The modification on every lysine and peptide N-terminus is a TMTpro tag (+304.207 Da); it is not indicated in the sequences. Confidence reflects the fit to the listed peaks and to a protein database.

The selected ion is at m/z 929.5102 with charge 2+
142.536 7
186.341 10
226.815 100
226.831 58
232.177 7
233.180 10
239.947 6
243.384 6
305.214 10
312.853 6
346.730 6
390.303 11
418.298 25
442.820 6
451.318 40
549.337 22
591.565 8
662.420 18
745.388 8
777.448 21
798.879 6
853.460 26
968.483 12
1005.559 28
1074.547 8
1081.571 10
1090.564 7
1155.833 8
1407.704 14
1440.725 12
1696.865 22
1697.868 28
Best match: IMIDLDGTEN[Deamidated]K
Confidence in the match: 0.98
Monoisotopic mass: 1857.0051 Da
Bond coverage: 7 of 10
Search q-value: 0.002
Measured neutral mass: 1857.006 Da
Order taken from the database: G7-N10
Fragment ions: tag ion = 305.214, a1 = 390.303, b1 = 418.298, y1 = 451.318, b2 = 549.337, b3 = 662.420, b4 = 777.448, y5 = 853.460, y6 = 968.483, b6 = 1005.559, y7 = 1081.571, b10 = 1407.704, y10 = 1440.725

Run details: Digestion was done with trypsin. The measurements were made on Orbitrap Fusion Lumos.